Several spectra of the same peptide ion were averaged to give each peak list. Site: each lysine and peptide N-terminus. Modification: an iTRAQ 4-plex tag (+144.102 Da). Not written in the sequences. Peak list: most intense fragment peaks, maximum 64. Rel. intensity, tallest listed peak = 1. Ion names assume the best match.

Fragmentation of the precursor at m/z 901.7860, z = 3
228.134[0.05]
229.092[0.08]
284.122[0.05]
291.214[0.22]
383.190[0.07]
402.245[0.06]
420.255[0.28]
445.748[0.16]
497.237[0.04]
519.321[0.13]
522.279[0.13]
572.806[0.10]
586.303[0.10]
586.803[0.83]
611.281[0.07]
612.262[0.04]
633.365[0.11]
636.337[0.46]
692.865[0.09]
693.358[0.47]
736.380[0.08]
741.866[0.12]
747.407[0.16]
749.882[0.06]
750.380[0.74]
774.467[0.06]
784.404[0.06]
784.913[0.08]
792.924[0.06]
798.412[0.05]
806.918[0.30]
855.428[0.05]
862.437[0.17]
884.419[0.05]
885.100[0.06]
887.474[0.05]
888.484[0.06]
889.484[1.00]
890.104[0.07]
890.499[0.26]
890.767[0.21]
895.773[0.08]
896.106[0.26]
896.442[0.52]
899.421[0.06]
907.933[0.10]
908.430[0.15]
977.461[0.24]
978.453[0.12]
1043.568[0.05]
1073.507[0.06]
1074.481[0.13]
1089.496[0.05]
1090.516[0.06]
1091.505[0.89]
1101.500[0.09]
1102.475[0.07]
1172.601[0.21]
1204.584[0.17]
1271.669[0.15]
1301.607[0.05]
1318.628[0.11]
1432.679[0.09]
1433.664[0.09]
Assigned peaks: {"291.21": "y1", "420.26": "y2", "519.32": "y3", "633.37": "y4", "747.41": "y5", "862.44": "y6", "977.46": "y7", "1091.51": "y8", "1204.58": "y9", "1318.63": "y10", "1432.68": "y11", "907.93": "y15^2", "889.48": "b5", "1043.57": "b7", "522.28": "b7^2", "1172.60": "b8", "586.80": "b8^2", "1271.67": "b9", "636.34": "b9^2", "693.36": "b10^2", "750.38": "b11^2", "806.92": "b12^2", "402.25": "y2-18", "1074.48": "y8-17", "1301.61": "y10-17", "899.42": "y15-17^2", "741.87": "b11-17^2", "798.41": "b12-17^2", "855.43": "b13-17^2", "895.77": "precursor-18^3", "896.11": "precursor-17^3", "228.13": "internal NI", "229.09": "internal NN", "284.12": "internal PGE", "383.19": "internal PGEV", "497.24": "internal PGEVN", "611.28": "internal PGEVNN", "890.50": "b5 13C", "896.44": "precursor-17^3 13C", "908.43": "y15^2 13C", "978.45": "y7 13C", "1433.66": "y11 13C"}
Candidate sequences: {"VKEEDPGEVNNINDDNNVEK": "99%"}
Modifications: only the fixed ones
Molecular formula: C104[13C]9H183N30[15N]3O43
Intensity explained: 84%

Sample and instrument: The sample analysed here came from Plasmodium falciparum. Ion dissociation was performed by HCD.